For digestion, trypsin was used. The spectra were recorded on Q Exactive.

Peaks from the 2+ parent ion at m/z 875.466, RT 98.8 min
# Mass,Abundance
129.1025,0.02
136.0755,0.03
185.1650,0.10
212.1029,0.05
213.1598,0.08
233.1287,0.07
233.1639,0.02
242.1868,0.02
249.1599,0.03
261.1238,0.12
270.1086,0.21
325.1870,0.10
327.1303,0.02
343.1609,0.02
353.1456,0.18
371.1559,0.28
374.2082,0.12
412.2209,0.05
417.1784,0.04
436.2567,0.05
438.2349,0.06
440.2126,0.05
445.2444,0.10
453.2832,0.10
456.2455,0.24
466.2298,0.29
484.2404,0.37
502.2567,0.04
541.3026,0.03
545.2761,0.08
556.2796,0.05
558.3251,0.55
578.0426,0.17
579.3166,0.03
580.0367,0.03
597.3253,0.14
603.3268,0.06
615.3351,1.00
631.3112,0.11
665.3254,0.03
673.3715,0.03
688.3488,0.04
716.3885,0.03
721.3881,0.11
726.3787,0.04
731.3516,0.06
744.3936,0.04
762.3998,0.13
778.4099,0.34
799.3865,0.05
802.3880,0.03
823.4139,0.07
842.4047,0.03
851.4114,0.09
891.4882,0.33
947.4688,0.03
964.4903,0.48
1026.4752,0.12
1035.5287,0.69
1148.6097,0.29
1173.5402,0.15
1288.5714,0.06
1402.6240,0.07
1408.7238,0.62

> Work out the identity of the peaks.
y5 = 558.33 | y6 = 721.39 | y7 = 778.41 | y8 = 964.49 | y9 = 1035.53 | y10 = 1148.61 | y12 = 1408.72 | b2 = 213.16 | y5-NH3 = 541.30 | y8-NH3 = 947.47 | a2 = 185.17 | int PNL = 325.19 | int PYI = 374.21 | int PYIA = 445.24 | int PNLK = 453.28 | int PYIAWG = 688.35 | Imm-Y = 136.08

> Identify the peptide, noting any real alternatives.
* IVEPYIAWGYPNLKS - very high

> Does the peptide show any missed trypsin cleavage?
Yes, 1; the enzyme did not cut after K14.

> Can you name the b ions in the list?
b2.

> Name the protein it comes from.
Large ribosomal subunit protein uL30 (Rpl7, P14148), residues 157 to 171.